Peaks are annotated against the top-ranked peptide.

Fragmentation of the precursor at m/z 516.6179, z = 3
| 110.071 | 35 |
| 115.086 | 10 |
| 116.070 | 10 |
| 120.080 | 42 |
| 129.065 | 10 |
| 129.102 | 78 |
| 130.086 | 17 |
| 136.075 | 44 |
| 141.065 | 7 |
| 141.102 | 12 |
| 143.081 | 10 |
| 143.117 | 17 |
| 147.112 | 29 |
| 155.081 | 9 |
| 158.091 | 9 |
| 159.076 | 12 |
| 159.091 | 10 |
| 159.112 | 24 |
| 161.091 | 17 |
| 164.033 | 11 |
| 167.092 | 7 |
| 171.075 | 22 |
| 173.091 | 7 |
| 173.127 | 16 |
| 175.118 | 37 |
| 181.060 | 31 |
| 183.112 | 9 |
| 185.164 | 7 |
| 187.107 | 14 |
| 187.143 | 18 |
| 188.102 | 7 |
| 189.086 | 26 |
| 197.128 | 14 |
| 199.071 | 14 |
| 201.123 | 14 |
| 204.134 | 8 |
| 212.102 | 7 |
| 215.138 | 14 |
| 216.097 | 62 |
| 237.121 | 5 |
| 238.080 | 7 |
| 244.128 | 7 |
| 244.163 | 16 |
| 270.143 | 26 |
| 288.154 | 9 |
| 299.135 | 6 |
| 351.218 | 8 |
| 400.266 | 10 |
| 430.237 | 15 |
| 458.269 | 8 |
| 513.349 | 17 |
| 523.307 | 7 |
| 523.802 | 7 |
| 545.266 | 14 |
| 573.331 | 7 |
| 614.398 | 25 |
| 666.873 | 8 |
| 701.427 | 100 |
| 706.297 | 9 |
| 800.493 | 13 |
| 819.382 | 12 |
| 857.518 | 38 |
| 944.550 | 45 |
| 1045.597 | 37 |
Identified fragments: 701.427: y6, 129.102: y1-H2O, 216.097: b2, 944.550: y9, 857.518: y8, 1045.597: y10, 147.112: y1, 270.143: TSV-H2O internal, 614.398: y5, 130.086: y1-NH3, 513.349: y4, 244.163: y2, 199.071: b2-NH3, 800.493: y7, 400.266: y3, 288.154: TSV internal, 458.269: STLR internal, 666.873: y13++, 351.218: y6++, 188.102: a2, 523.307: y10++, 244.128: SGV internal, 299.135: b3-H2O
Sequence: SQTSVTSGVSTLRPK - very high, 99%
Chemical formula: C64H114N20O24
Calculated mass: 1546.8315 Da
Precursor mass error: +0.2 ppm
Explained intensity: 49%
Backbone bonds with an ion: 11 of 14
Organism: Phaeodactylum tricornutum
Measured neutral mass: 1546.832 Da

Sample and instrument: The sample under study is from Phaeodactylum tricornutum. Experimental condition: material: cells. The digestion used trypsin. Analysis was carried out on Q Exactive Plus.